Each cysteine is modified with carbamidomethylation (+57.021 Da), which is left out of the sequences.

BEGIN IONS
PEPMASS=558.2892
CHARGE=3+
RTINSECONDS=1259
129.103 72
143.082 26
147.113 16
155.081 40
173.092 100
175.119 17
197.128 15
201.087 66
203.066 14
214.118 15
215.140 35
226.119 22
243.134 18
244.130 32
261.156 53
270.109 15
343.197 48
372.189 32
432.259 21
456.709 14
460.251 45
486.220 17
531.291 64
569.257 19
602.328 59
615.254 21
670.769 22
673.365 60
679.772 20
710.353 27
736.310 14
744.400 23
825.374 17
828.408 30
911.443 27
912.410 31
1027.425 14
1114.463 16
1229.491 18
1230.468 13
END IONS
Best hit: KDVPTTGETAAAAAQNK
Probability: 99%
PTMs: none | Molecular formula: C69H117N21O27 | Calculated monoisotopic mass: 1671.8428 Da | Precursor mass error: +1.8 ppm | Bonds covered: 10 of 16 | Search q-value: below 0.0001 | Order taken from the database: K1-D2, P4-E8, A14-Q15
Annotation: y1 (147.113); y2 (261.156); y4 (460.251); y5 (531.291); y6 (602.328); y7 (673.365); y8 (744.400); b2 (244.130); b3 (343.197); b8 (828.408); y1-H2O (129.103); y3-NH3 (372.189); b2-H2O (226.119); b9-H2O (911.443); internal AA (143.082); internal TA-H2O (155.081); internal TA (173.092); internal VP (197.128); internal AAA (214.118); internal PTTGE (486.220)

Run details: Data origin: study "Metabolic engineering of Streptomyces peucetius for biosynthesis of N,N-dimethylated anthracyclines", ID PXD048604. Species: Streptomyces peucetius subsp. caesius. Enzyme: trypsin. Which instrument and fragmentation? Q Exactive HF and HCD.